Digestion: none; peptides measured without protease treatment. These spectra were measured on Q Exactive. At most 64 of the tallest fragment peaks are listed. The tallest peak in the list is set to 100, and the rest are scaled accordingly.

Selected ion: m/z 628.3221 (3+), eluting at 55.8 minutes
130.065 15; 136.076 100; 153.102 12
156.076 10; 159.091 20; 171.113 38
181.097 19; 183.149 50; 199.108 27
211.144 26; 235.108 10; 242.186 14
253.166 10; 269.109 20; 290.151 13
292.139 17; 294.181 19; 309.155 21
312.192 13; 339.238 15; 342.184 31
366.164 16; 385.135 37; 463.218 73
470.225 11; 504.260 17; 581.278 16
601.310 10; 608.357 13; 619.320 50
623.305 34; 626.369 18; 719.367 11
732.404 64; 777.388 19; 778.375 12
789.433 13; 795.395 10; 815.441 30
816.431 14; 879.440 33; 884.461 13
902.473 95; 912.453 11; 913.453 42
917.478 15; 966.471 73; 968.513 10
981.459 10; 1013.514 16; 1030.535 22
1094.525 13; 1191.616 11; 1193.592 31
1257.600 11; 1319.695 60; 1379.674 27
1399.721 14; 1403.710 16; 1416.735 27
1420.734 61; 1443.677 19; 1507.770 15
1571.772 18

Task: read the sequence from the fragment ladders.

The precursor sits at m/z 628.3221 with charge 3+, so the neutral mass is 1881.944 Da.

Series: y; read from: C-terminus; start: water plus a proton (19.018):
y2 269.109: +250.091 = a gap, perhaps C + F, or S + Y
y3 366.164: +97.055 = P
y4 463.218: +97.054 = P
y5 619.320: +156.102 = R
y6 732.404: +113.084 = L/I
y7 879.440: +147.036 = M(+15.99)
y8 966.471: +87.031 = S
y9 1094.525: +128.054 = Q
y10 1257.600: +163.075 = Y
y11 1443.677: +186.077 = W
y12 1571.772: +128.095 = K
Last y -> MH+ (whole peptide): 311.18 = a gap of unknown composition

Starting from a proton (1.007), the b series reads from the N-terminus:
b2 199.108: +198.101 = a gap, perhaps P + T
b3 312.192: +113.084 = L/I
b5 626.369: +314.177 = a gap, perhaps K + W
b6 789.433: +163.064 = Y
b7 917.478: +128.045 = Q
b 1420.734: +503.256 = a gap of unknown composition

Combined: {198.101}LKWYQSM[+15.9949]LRPP{250.091}. These steps give only the mass of each gap. I and L are not distinguished.

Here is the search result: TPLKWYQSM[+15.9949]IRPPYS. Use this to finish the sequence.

- TP: calculated 198.100, observed 198.101
- YS: calculated 250.095, observed 250.091
Whole peptide: calculated 1881.945 Da, measured 1881.944.

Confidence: 0.99
Peaks accounted for:
y2	269.109
y3	366.164
y4	463.218
y5	619.320
y6	732.404
y7	879.440
y8	966.471
y9	1094.525
y10	1257.600
y11	1443.677
y12	1571.772
b2	199.108
b3	312.192
b5	626.369
b6	789.433
b7	917.478
b11	1420.734
y5-H2O	601.310
y7-CH4SO	815.441
y8-CH4SO	902.473
y9-CH4SO	1030.535
y10-CH4SO	1193.592
y11-CH4SO	1379.674
y12-CH4SO	1507.770
y12-H2O 2+	777.388
b2-H2O	181.097
b3-H2O	294.181
b5-H2O	608.357
b11-NH3	1403.710
a2	171.113
PL-CO internal	183.149
PL internal	211.144
LK internal	242.186
PLK internal	339.238
SM[+15.9949]IR internal	504.260
immonium Y	136.076
immonium W	159.091